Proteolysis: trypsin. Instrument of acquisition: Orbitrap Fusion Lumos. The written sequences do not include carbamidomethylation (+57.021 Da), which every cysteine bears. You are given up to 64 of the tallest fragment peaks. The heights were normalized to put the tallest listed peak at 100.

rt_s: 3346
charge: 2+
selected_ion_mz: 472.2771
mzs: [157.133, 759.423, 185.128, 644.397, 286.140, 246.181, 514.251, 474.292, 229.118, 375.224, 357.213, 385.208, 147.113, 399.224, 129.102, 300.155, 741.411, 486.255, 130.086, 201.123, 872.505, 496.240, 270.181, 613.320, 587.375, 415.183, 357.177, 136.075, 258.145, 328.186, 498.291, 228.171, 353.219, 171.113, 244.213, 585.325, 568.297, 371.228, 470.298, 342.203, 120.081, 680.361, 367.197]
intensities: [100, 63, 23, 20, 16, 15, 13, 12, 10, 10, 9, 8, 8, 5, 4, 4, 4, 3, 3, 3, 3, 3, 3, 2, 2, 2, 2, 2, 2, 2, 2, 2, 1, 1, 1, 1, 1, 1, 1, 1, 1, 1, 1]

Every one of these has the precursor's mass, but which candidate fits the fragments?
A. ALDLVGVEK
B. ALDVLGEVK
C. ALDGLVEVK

Best fit: C
Matched b and y ion counts: 7 for A, 9 for B and 11 for C.

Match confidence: 0.99
Fragment ions:
129.102: y1-H2O
130.086: y1-NH3
147.113: y1
157.133: a2
171.113: int. GL
185.128: b2
201.123: int. LD-CO
228.171: y2-H2O
229.118: int. LD
246.181: y2
270.181: int. GLV
286.140: int. LDG
300.155: b3
328.186: int. VEV
342.203: int. LVE
357.177: b4
357.213: y3-H2O
375.224: y3
385.208: int. DGLV
399.224: int. LDGL
474.292: y4
587.375: y5
644.397: y6
680.361: b7-H2O
741.411: y7-H2O
759.423: y7
872.505: y8